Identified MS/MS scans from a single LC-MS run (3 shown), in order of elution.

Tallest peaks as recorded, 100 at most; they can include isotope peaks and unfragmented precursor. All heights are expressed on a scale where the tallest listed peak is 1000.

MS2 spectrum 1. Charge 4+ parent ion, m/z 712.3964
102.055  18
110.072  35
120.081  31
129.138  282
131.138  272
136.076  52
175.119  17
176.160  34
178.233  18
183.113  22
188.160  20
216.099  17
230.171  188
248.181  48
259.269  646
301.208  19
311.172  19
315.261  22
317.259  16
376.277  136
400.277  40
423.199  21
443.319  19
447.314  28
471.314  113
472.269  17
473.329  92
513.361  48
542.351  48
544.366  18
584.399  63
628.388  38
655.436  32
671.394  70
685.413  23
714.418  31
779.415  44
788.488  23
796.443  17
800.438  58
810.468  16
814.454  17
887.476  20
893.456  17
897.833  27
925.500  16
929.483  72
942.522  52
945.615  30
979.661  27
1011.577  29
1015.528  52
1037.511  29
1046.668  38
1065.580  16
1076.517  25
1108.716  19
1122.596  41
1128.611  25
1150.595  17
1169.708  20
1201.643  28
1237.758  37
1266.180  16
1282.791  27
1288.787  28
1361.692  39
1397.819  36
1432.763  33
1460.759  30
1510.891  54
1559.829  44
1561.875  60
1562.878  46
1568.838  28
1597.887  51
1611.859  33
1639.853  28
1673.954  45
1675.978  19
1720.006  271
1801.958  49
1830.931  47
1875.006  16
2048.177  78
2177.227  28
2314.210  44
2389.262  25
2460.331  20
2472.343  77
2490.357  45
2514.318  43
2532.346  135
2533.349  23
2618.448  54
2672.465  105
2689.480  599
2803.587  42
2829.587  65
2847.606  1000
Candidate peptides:
* (tmt)-LGINGENM(ox)VYLDLSHK(tmt)DPK(tmt) 90%
PTMs: a TMT 6/10/11-plex tag on the N-terminus, oxidation on M8, a TMT 6/10/11-plex tag on K16 and a TMT 6/10/11-plex tag on K19
Chemical formula: C118[13C]12H211N28[15N]3O37S
Calculated monoisotopic mass: 2845.5617 Da
Mass error: -1.8 ppm
Protein's organism: Bacillus subtilis
Order not shown by the fragments: L1-G2, N4-V9, S14-H15, K16-D17
Explained peaks: y1+ 376.277 | y2+ 473.329 | y4+ 945.615 | y6+ 1169.708 | y7+ 1282.791 | y8+ 1397.819 | y9+ 1510.891 | y10+ 1673.954 | b2+ 400.277 | b3+ 513.361 | b6-NH3+ 796.443 | a1+ 315.261 | immonium E 102.055 | immonium H 110.072 | immonium Y 136.076 | tag ion 230.171 | reporter 129.138 | reporter 131.138

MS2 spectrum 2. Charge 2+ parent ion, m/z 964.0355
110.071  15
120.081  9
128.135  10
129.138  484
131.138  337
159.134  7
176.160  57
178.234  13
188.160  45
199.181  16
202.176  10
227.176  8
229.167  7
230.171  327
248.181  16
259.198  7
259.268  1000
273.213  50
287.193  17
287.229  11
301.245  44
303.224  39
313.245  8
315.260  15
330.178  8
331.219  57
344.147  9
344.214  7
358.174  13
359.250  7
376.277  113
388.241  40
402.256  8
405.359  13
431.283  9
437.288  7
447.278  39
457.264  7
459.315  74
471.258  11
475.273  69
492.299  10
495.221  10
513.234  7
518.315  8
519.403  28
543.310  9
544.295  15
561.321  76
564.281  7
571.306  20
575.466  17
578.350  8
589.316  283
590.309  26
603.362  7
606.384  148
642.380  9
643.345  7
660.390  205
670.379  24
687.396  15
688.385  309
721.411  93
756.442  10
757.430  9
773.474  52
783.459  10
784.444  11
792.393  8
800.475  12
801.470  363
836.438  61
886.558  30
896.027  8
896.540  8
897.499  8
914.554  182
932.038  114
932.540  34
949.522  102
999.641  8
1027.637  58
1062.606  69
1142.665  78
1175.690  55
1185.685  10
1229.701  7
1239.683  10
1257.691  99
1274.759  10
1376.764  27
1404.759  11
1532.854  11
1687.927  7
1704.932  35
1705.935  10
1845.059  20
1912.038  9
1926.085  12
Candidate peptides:
* (tmt)-TGSNVLIIDDFM(ox)K(tmt) 99%
PTMs: a TMT 6/10/11-plex tag on the N-terminus, oxidation on M12 and a TMT 6/10/11-plex tag on K13
Chemical formula: C80[13C]8H145N17[15N]2O26S
Calculated monoisotopic mass: 1926.0538 Da
Mass error: +1.4 ppm
Protein's organism: Bacillus subtilis
Order not shown by the fragments: none
Explained peaks: y1+ 376.277 | y3+ 670.379 | y8+ 1239.683 | b1+ 331.219 | b2+ 388.241 | b3+ 475.273 | b4+ 589.316 | b5+ 688.385 | b6+ 801.470 | b7+ 914.554 | b8+ 1027.637 | b9+ 1142.665 | b10+ 1257.691 | b11+ 1404.759 | y1-NH3+ 359.250 | y2-CH4SO+ 459.315 | y3-CH4SO+ 606.384 | y4-CH4SO+ 721.411 | y5-CH4SO+ 836.438 | y6-CH4SO+ 949.522 | y7-CH4SO+ 1062.606 | y8-CH4SO+ 1175.690 | y9-CH4SO+ 1274.759 | y12-CH4SO+ 1532.854 | b3-H2O+ 457.264 | b4-H2O+ 571.306 | b6-H2O+ 783.459 | b6-NH3+ 784.444 | b7-H2O+ 896.540 | a1+ 303.224 | a3+ 447.278 | a4+ 561.321 | a5+ 660.390 | a6+ 773.474 | a7+ 886.558 | a8+ 999.641 | a10+ 1229.701 | a11+ 1376.764 | precursor-CH4SO++ 932.038 | IDD internal 344.147 | GSNV internal 358.174 | immonium F 120.081 | tag ion 230.171 | reporter 128.135 | reporter 129.138 | reporter 131.138 | precursor-CH4SO++ iso1 932.540

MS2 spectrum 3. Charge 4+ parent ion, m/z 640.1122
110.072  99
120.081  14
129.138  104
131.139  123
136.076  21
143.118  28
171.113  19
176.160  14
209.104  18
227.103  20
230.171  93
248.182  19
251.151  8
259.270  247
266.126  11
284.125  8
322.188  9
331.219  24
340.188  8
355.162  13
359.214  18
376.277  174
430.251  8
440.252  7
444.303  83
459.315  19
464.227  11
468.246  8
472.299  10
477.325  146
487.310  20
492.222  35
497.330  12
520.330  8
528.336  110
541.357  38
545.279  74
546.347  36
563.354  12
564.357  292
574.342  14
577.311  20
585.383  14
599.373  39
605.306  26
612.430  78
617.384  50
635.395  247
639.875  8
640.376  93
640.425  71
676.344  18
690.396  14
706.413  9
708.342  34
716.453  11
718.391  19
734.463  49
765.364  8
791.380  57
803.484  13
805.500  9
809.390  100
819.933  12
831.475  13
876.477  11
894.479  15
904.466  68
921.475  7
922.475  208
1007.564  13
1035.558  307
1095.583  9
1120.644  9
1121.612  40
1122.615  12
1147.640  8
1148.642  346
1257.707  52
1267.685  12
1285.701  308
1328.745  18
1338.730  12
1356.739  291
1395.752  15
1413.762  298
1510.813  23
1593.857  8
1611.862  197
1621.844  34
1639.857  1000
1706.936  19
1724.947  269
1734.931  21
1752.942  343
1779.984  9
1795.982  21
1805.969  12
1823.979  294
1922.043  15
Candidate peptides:
* (tmt)-EADYTLLLHAGPEIAVASTK(tmt) 99%
PTMs: a TMT 6/10/11-plex tag on the N-terminus and a TMT 6/10/11-plex tag on K20
Chemical formula: C110[13C]8H191N25[15N]2O35
Calculated monoisotopic mass: 2556.4205 Da
Mass error: -0.3 ppm
Protein's organism: Bacillus subtilis
Order not shown by the fragments: none
Explained peaks: y1+ 376.277 | y2+ 477.325 | y3+ 564.357 | y4+ 635.395 | y5+ 734.463 | y6+ 805.500 | b1+ 359.214 | b2+ 430.251 | b3+ 545.279 | b4+ 708.342 | b5+ 809.390 | b6+ 922.475 | b7+ 1035.558 | b8+ 1148.642 | b9+ 1285.701 | b10+ 1356.739 | b11+ 1413.762 | b12+ 1510.813 | b13+ 1639.857 | b14+ 1752.942 | b15+ 1823.979 | y2-H2O+ 459.315 | y3-H2O+ 546.347 | y4-H2O+ 617.384 | y5-H2O+ 716.453 | b5-H2O+ 791.380 | b6-H2O+ 904.466 | b9-H2O+ 1267.685 | b10-H2O+ 1338.730 | b11-H2O+ 1395.752 | b13-H2O+ 1621.844 | b14-H2O+ 1734.931 | b15-H2O+ 1805.969 | a1+ 331.219 | a6+ 894.479 | a7+ 1007.564 | a8+ 1120.644 | a9+ 1257.707 | a10+ 1328.745 | a13+ 1611.862 | a14+ 1724.947 | a15+ 1795.982 | AV-CO internal 143.118 | AV internal 171.113 | HA internal 209.104 | PE internal 227.103 | LH internal 251.151 | HAG internal 266.126 | GPE internal 284.125 | LHA internal 322.188 | PEI internal 340.188 | AGPE internal 355.162 | immonium H 110.072 | immonium Y 136.076 | tag ion 230.171 | reporter 129.138 | reporter 131.139

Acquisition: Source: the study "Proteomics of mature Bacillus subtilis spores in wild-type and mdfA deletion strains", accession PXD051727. Species sampled: Bacillus subtilis PY79. Sample details: strain: PY79; material: mature spores; extract: high pH reversed-phase peptide fraction; fraction: 4. The protease used was trypsin. For these measurements the instrument was Orbitrap Fusion.